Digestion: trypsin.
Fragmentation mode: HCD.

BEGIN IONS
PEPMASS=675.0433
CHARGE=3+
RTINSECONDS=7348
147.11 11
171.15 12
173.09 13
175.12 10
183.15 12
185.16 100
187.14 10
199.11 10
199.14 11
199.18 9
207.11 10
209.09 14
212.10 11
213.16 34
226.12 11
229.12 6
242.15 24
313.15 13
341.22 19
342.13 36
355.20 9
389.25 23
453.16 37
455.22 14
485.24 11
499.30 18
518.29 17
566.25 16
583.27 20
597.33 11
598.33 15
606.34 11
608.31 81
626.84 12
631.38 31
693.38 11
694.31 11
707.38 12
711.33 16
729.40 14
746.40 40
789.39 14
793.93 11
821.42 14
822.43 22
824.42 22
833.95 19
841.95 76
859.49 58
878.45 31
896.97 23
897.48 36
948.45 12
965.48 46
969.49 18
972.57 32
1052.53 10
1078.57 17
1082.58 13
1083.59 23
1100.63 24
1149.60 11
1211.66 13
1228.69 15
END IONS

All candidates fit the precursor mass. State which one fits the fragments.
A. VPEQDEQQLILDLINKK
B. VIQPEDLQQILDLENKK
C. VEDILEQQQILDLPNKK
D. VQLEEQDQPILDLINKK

B. Looking at matched b and y ions, we get 2 for A, 12 for B, 3 for C and 4 for D.

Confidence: 99%
Explained peaks:
185.16  a2
841.95  y14++
859.49  y7
746.40  y6
342.13  PED internal
897.48  y15-H2O++ iso1
213.16  b2
972.57  y8
631.38  y5
1100.63  y9
242.15  IQ internal
896.97  y15-H2O++
389.25  y3
583.27  PEDLQ internal
341.22  b3
518.29  y4
711.33  PEDLQQ internal
1228.69  y10
455.22  PEDL internal
1211.66  y10-NH3
606.34  y10-NH3++
226.12  QP internal
147.11  y1
229.12  DL internal
Looks chimeric with: ASATIESLTALSGNVGVNYR (3+), giving y1 175.12, y5 608.31, y6 707.38, y8 878.45, y9 965.48, y10 1078.57, y11 1149.60